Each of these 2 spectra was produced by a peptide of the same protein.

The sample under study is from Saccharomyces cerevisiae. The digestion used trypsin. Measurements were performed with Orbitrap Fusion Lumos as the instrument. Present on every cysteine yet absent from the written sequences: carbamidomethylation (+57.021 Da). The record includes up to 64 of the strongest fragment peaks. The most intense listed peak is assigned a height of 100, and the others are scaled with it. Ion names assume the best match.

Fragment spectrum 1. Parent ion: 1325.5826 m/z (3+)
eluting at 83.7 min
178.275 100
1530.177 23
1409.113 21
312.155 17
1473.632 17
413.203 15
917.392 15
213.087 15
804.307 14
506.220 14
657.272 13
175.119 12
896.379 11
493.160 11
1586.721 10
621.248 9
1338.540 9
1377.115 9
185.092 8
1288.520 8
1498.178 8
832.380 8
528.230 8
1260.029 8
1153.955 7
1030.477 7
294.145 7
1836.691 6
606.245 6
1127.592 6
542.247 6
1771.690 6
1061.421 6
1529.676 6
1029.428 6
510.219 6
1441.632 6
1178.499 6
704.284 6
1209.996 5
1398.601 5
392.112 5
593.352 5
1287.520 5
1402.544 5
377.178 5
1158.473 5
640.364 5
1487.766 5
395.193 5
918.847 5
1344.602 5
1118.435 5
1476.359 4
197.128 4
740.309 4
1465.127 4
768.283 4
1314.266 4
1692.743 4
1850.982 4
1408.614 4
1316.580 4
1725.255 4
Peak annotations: 175.119 (y1), 377.178 (y3), 506.220 (y4), 621.248 (y5), 768.283 (y6), 896.379 (y7), 1158.473 (y9), 1287.520 (y10), 1402.544 (y11), 1209.996 (y20^2), 1408.614 (y25^2), 1529.676 (y27^2), 213.087 (b2), 312.155 (b3), 413.203 (b4), 528.230 (b5), 657.272 (b6), 804.307 (b7), 917.392 (b8), 1030.477 (b9), 1344.602 (b13), 704.284 (y6-64), 832.380 (y7-64), 1338.540 (y11-64), 1771.690 (y14-64), 294.145 (b3-18), 395.193 (b4-18), 510.219 (b5-18), 740.309 (b7-64), 185.092 (a2), 392.112 (internal DEM[Oxidation]), 493.160 (internal TDEM[Oxidation]), 542.247 (internal PVTDE), 1288.520 (y10 13C)
Interpretation: DPVTDEM[Oxidation]ILEGGALVLADNGICCIDEFDKM[Oxidation]DESDR
ID confidence: secure

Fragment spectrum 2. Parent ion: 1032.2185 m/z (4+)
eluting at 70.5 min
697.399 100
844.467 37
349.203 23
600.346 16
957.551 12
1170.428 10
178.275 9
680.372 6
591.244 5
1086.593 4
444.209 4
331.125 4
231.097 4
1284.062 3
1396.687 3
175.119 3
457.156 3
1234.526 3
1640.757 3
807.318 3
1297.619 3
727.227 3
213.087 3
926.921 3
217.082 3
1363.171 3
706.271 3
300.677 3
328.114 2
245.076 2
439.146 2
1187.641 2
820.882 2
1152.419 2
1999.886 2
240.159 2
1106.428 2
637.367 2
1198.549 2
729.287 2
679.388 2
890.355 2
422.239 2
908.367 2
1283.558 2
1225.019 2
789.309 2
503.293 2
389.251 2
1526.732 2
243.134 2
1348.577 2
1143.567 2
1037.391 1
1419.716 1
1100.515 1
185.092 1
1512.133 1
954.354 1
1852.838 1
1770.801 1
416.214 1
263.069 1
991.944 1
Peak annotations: 175.119 (y1), 389.251 (y3), 503.293 (y4), 600.346 (y5), 300.677 (y5^2), 697.399 (y6), 349.203 (y6^2), 844.467 (y7), 957.551 (y8), 1086.593 (y9), 1187.641 (y10), 217.082 (b2), 331.125 (b3), 444.209 (b4), 591.244 (b5), 706.271 (b6), 807.318 (b7), 908.367 (b8), 1170.428 (b10), 1283.558 (b23^2), 679.388 (y6-18), 680.372 (y6-17), 789.309 (b7-18), 890.355 (b8-18), 1037.391 (b9-18), 1106.428 (b10-64), 1152.419 (b10-18), 1225.019 (b22-18^2), 1512.133 (b27-17^2), 416.214 (a4), 185.092 (internal PS), 213.087 (internal DP), 231.097 (internal ET), 243.134 (internal EL), 245.076 (internal ED), 263.069 (internal M[Oxidation]D), 422.239 (internal PPNL), 1284.062 (b23^2 13C)
Interpretation: SENLM[Oxidation]DTTM[Oxidation]DPPSSMNDALREVVEDETELFPPNLTR
ID confidence: secure

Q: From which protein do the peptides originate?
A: DNA replication licensing factor MCM7 (MCM7, P38132).

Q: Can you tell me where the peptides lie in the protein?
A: SENLMDTTMDPPSSMNDALREVVEDETELFPPNLTR (163-198), DPVTDEMILEGGALVLADNGICCIDEFDKMDESDR (500-534).

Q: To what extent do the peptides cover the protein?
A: Coverage: 71 of 845 residues, 8%.